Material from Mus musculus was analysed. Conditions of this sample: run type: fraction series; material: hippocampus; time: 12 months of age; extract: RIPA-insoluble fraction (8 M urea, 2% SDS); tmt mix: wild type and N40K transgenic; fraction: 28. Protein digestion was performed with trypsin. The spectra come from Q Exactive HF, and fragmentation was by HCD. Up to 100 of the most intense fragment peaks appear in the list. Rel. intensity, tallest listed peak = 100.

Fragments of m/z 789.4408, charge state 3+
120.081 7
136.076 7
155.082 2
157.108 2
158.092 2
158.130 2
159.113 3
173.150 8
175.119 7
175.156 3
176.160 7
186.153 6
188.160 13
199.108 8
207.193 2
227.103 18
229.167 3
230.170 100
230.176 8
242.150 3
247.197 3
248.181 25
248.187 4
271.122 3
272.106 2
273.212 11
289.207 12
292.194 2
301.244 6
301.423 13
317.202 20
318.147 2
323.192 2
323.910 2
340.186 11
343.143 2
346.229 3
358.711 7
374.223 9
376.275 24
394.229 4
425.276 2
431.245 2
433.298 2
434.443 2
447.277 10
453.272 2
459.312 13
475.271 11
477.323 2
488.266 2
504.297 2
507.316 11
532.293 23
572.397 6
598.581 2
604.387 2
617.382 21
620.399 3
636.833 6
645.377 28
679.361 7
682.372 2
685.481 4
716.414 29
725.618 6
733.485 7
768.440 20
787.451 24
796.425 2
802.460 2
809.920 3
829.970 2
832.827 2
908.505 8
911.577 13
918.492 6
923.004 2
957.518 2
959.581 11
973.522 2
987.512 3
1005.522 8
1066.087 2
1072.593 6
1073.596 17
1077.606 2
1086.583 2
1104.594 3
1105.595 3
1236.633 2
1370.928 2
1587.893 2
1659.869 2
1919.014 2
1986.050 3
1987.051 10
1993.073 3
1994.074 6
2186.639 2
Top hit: (tmt)-SGTGIAAMSVM(ox)RPELIMK(tmt), near certain
PTMs: a TMT 6/10/11-plex tag on the N-terminus, oxidation on M11 and a TMT 6/10/11-plex tag on K18
Chemical formula: C96[13C]8H182N24[15N]2O29S3
Theoretical neutral mass: 2365.2937 Da
Mass error: +2.9 ppm
Bond coverage: 15 of 17
Protein match: V-type proton ATPase 16 kDa proteolipid subunit c (Atp6v0c, P63082)
Residues: 37-54
Taxon: Mus musculus
Measured neutral mass: 2365.301 Da
Order not fixed by the main ion series: M11-R12, P13-E14
Annotated peaks:
ion	m/z
y(1)	376.275
y(2)	507.316
y(3)	620.399
y(4)	733.485
y(6)	959.581
y(16)	1993.073
b(1)	317.202
b(2)	374.223
b(3)	475.271
b(4)	532.293
b(5)	645.377
b(6)	716.414
b(7)	787.451
b(8)	918.492
b(9)	1005.522
b(10)	1104.594
b(9)-H2O	987.512
b(10)-H2O	1086.583
a(1)	289.207
a(2)	346.229
a(3)	447.277
a(4)	504.297
a(5)	617.382
internal-GIA	242.150
internal-MSV	318.147
internal-PEL	340.186
internal-PELI	453.272
intact tag	230.170
b(10) isotope	1105.595
y(16) isotope	1994.074